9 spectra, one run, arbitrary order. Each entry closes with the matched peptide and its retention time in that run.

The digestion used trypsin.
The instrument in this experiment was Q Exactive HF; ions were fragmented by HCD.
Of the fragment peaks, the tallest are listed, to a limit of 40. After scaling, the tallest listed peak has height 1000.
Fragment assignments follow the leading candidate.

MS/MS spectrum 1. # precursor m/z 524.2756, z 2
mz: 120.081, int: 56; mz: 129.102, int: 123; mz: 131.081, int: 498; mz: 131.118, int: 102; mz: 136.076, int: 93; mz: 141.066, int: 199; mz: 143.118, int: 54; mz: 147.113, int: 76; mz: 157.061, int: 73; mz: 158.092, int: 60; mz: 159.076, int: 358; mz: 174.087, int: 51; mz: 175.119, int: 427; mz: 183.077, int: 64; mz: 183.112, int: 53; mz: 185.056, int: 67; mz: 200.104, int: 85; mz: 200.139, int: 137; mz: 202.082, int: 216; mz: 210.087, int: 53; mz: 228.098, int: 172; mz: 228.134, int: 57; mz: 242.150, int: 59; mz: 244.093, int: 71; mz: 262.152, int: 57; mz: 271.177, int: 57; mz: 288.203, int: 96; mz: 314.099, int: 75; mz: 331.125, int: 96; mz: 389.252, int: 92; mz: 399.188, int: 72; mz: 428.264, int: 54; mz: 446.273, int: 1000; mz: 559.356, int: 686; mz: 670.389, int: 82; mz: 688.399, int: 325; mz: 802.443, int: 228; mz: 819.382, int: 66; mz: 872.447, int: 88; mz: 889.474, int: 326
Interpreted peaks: 446.273 y4, 559.356 y5, 131.081 a2, 175.119 y1, 159.076 b2, 889.474 y8, 688.399 y6, 802.443 y7, 202.082 internal SN, 141.066 b2-18, 228.098 b3-18, 331.125 internal SNE, 288.203 y2, 389.252 y3, 872.447 y8-17, 670.389 y6-18, 244.093 internal NE, 158.092 y1-17, 271.177 y2-17, 428.264 y4-18, 174.087 internal SN-28
First choice: GTSNELGTIR
Probability: 0.99
Elution time: 18.1 minutes

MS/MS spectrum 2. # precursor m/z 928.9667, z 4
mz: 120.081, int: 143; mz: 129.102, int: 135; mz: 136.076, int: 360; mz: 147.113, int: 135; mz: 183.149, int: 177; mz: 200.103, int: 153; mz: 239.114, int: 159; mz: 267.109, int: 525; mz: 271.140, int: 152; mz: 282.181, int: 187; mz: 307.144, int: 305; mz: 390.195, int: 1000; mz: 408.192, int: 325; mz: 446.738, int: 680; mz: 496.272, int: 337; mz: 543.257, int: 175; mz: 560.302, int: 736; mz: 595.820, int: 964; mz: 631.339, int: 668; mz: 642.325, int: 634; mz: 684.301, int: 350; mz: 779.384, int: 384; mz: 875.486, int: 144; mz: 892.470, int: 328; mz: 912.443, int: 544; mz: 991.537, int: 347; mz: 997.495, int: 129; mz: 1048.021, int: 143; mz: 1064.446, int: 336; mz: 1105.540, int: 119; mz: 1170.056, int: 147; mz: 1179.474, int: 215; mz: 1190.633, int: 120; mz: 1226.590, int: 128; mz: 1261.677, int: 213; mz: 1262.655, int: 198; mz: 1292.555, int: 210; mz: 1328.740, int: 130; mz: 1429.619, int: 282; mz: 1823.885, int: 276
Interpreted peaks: 390.195 b6^2+, 595.820 b10^2+, 560.302 b9^2+, 446.738 b7^2+, 631.339 b11^2+, 642.325 b5, 912.443 y16^2+, 267.109 b2, 779.384 b6, 136.076 immonium Y, 684.301 y5, 991.537 b8, 496.272 b8^2+, 1064.446 y9, 892.470 b7, 408.192 y3, 307.144 y2, 1429.619 y12, 1823.885 y16, 1179.474 y10, 1261.677 b11, 1292.555 y11, 282.181 internal PIA, 543.257 b4, 239.114 a2, 200.103 internal QA, 271.140 internal QAA, 1170.056 y21^2+, 1048.021 y19^2+, 120.081 immonium F, 129.102 y1-18, 147.113 y1, 997.495 y18^2+, 1226.590 y22^2+, 1190.633 b10, 1105.540 y20^2+
First choice: HEYLVHLVQAAIEDTGLPIALHLDHGADFETC(+57.02)K
Probability: 0.99
Elution time: 47.0 minutes

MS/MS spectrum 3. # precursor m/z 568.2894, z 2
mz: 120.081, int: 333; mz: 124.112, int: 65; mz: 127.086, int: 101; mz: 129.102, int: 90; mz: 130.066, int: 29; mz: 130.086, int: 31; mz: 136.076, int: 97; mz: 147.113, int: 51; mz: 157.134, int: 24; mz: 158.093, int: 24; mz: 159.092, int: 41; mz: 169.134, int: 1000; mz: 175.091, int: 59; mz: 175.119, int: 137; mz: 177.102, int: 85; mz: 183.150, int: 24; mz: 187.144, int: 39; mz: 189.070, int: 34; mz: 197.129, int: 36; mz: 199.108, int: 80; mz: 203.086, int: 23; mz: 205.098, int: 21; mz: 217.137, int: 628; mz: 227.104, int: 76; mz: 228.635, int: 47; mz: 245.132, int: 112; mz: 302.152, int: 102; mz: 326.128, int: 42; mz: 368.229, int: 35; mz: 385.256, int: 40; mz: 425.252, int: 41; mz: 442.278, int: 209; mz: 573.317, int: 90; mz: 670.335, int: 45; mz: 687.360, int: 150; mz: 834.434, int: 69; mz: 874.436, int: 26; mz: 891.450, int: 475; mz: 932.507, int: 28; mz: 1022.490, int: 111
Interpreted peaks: 217.137 a2, 891.450 y8, 120.081 immonium F, 442.278 y4, 687.360 y6, 175.119 y1, 245.132 b2, 1022.490 y9, 302.152 b3, 573.317 y5, 177.102 internal GF-28, 834.434 y7, 670.335 y6-17, 425.252 y4-17, 385.256 y3, 368.229 y3-17, 189.070 internal MG, 158.093 y1-17, 205.098 internal GF
First choice: LMGFNMGPLR
Probability: 0.99
Elution time: 37.2 minutes

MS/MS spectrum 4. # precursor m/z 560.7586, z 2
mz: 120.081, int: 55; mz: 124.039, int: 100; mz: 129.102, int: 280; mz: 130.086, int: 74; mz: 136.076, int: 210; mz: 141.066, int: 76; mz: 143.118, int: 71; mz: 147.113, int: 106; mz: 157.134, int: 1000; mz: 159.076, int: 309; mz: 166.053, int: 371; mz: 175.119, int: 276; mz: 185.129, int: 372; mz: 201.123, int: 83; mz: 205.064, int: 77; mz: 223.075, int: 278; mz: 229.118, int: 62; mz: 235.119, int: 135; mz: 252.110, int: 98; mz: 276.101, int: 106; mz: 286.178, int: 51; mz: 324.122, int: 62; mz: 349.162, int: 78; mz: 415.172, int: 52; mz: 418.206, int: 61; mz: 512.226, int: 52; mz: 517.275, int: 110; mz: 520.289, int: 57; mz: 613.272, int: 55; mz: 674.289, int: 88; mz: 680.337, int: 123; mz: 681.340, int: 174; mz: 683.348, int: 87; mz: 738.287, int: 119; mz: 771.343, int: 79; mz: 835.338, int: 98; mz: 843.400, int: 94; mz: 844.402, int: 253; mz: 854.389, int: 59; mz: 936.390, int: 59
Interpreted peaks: 157.134 a2, 185.129 b2, 166.053 y1, 159.076 y2-64, 223.075 y2, 136.076 immonium Y, 235.119 internal PH, 738.287 y6, 252.110 internal HN, 835.338 y7, 674.289 y6-64, 771.343 y7-64, 349.162 internal PHN, 205.064 y2-18, 324.122 y3, 936.390 y8, 520.289 b5, 613.272 internal PHNYT, 512.226 internal PHNY, 415.172 internal HNY, 286.178 b3
First choice: AITPHNYTGM(+15.99)
Probability: 0.99
Probably mixed in: AGM(+15.99)YYVNER (2+), giving 175.119 y1, 276.101 b3, 418.206 y3, 517.275 y4, 680.337 y5, 843.400 y6
Elution time: 16.0 minutes

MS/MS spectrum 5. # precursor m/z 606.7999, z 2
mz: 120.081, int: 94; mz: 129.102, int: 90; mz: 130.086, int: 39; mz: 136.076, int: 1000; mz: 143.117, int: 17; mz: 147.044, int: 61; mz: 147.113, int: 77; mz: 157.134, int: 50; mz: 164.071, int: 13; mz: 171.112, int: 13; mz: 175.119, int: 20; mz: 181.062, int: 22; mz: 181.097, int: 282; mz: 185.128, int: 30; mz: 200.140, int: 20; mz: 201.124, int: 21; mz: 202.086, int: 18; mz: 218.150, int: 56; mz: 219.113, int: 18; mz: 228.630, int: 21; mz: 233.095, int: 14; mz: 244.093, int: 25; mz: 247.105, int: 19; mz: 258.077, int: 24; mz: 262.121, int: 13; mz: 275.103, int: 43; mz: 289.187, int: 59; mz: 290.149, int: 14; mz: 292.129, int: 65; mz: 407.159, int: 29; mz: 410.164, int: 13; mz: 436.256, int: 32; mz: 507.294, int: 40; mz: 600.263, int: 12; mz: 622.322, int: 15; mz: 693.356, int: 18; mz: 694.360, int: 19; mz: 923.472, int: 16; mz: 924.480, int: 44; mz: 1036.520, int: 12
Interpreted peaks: 136.076 immonium Y, 120.081 immonium F, 129.102 y1-18, 147.113 y1, 292.129 b2, 289.187 y3, 218.150 y2, 157.134 internal LA-28, 275.103 b2-17, 507.294 y5, 130.086 y1-17, 436.256 y4, 185.128 internal LA, 407.159 b3, 244.093 internal QD, 201.124 y2-17, 200.140 y2-18, 219.113 internal AF, 693.356 y7, 622.322 y6, 290.149 internal AFA
First choice: YQDLADAFAAK
Probability: 0.99
Elution time: 29.5 minutes

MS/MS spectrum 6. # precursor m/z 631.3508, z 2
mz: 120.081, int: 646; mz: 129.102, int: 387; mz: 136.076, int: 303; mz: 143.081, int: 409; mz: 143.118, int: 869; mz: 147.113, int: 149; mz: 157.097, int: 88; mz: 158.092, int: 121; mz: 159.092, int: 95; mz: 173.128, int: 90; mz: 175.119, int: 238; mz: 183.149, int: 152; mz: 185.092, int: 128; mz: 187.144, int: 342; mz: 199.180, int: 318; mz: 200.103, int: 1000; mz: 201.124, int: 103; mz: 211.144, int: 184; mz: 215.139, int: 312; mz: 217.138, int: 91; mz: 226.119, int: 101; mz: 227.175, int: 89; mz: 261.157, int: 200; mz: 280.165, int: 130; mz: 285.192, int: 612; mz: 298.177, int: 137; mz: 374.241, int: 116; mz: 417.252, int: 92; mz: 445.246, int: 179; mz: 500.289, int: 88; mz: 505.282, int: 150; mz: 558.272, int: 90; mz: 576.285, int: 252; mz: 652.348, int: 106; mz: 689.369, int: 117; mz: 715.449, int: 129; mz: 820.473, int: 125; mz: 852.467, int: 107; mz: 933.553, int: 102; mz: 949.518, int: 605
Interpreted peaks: 200.103 b3, 120.081 immonium F, 949.518 y8, 143.081 b2, 129.102 y1-18, 576.285 internal PSLFM, 261.157 y2, 445.246 internal PSLF, 505.282 y4, 147.113 y1, 298.177 internal IPS, 280.165 internal IPS-18, 689.369 internal PSLFMI, 374.241 y3, 852.467 y7, 652.348 y5
First choice: AAGIPSLFMINK
Probability: 0.99
Elution time: 39.7 minutes

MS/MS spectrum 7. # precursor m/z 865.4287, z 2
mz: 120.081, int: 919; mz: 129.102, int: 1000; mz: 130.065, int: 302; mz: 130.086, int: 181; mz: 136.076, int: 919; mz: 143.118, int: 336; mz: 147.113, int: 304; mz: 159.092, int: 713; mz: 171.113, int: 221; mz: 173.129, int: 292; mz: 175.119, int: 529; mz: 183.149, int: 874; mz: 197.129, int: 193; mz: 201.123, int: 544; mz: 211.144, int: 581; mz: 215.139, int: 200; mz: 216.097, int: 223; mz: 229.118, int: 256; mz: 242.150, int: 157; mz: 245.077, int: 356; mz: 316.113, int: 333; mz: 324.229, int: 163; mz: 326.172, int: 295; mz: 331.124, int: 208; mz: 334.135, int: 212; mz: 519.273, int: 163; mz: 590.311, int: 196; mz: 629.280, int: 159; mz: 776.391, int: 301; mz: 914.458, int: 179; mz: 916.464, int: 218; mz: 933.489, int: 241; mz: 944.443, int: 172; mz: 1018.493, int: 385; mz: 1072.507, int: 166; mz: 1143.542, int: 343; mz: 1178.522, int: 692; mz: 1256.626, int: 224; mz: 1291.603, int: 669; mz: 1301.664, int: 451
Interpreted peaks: 159.092 immonium W, 1178.522 y9, 1291.603 y10, 201.123 a2, 175.119 y1, 1018.493 y8, 776.391 y6, 326.172 b3, 229.118 b2, 590.311 y5, 324.229 internal LPI, 519.273 y4
First choice: DLPILC(+57.02)NQWANVMR
Probability: 0.99
Elution time: 43.1 minutes

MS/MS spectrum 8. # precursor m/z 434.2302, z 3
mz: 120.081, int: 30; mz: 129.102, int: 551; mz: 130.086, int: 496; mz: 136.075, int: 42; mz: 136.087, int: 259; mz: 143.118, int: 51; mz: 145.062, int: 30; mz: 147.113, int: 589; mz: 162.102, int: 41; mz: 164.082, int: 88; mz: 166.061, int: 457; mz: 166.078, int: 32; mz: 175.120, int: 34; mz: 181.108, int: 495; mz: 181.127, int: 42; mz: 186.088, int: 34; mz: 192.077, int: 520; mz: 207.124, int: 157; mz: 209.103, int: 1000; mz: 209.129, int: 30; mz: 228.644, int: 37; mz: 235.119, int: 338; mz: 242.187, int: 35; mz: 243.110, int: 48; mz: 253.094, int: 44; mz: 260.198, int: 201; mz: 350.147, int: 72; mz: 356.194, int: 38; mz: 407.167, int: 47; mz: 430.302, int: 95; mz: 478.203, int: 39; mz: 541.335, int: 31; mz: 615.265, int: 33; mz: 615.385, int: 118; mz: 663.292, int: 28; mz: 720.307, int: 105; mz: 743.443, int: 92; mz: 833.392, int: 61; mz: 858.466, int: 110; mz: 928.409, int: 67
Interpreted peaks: 209.103 b2, 147.113 y1, 129.102 y1-18, 130.086 y1-17, 181.108 a2, 235.119 internal HP, 260.198 y2, 207.124 internal HP-28, 615.385 y6, 858.466 y9, 430.302 y4, 743.443 y8, 350.147 internal PHD, 928.409 b10, 243.110 internal GQG, 407.167 internal PHDG, 253.094 internal HD, 478.203 internal PHDGA, 356.194 internal GQGL, 242.187 y2-18, 186.088 internal GQ, 615.265 b6, 541.335 y5-17
First choice: AHPHDGAGQGLIK
Probability: 0.99
Elution time: 12.6 minutes

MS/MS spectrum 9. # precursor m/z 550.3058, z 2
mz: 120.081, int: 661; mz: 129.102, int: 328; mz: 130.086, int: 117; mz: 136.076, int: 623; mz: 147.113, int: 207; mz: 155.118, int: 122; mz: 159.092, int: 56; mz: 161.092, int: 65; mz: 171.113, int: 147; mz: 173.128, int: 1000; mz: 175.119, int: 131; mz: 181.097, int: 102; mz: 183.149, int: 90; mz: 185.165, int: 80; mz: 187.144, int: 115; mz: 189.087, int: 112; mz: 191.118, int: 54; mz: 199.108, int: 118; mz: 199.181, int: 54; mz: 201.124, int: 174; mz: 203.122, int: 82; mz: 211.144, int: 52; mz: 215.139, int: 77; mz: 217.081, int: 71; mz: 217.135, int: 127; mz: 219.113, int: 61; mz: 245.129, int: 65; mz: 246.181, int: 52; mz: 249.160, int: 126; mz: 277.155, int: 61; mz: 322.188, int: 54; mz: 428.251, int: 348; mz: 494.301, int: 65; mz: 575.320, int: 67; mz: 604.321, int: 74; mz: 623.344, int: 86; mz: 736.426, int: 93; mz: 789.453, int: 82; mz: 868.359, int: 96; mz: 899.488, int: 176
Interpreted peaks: 173.128 a2, 120.081 immonium F, 136.076 immonium Y, 129.102 y1-18, 147.113 y1, 899.488 y7, 201.124 b2, 249.160 internal IY-28, 130.086 y1-17, 736.426 y6, 623.344 y5, 494.301 y4, 277.155 internal IY, 246.181 y2
First choice: SIYLETFVK
Probability: 0.99
Elution time: 34.4 minutes